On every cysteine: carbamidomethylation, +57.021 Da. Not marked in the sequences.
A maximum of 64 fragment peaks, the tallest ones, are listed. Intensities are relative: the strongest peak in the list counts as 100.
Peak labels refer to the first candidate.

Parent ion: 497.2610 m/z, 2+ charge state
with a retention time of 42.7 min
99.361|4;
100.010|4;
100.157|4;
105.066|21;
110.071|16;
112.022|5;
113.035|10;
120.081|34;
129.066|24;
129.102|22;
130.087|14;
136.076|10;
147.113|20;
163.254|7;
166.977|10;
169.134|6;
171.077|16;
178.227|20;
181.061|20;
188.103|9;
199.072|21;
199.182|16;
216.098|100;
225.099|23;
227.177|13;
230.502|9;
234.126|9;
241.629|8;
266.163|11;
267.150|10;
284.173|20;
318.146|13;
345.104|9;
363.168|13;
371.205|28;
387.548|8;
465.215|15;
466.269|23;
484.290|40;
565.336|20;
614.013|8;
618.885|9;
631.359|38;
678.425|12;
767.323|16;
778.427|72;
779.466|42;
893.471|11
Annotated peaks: 147.113 -> y(1)+, 284.173 -> y(2)+, 371.205 -> y(3)+, 484.290 -> y(4)+, 631.359 -> y(5)+, 778.427 -> y(6)+, 216.098 -> b(2)+, 363.168 -> b(3)+, 129.102 -> y(1)-H2O+, 130.087 -> y(1)-NH3+, 266.163 -> y(2)-H2O+, 199.072 -> b(2)-NH3+, 188.103 -> a(2)+, 225.099 -> int SH, 110.071 -> H immonium, 120.081 -> F immonium
Hits:
* TNFFLSHK (0.99)
Mods: none; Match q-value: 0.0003; Protein match: Glutamate dehydrogenase, putative (PBANKA_1228200, A0A509ANY7); Position in protein: 489-496; Protein's organism: Plasmodium berghei; Order not fixed by the main ion series: T1-N2
Further peaks fit a co-eluting peptide: SQTLVGVYK, charge 2, m/z 497.78; its peaks: 466.269 -> y(4)+, 565.336 -> y(5)+, 678.425 -> y(6)+, 779.466 -> y(7)+

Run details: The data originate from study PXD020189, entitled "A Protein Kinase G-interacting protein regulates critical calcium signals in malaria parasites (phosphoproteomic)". The sample material stems from Plasmodium berghei ANKA. Sample details: strain: ANKA. Proteolysis was carried out with trypsin. The experiment used Orbitrap Fusion Lumos as its mass spectrometer.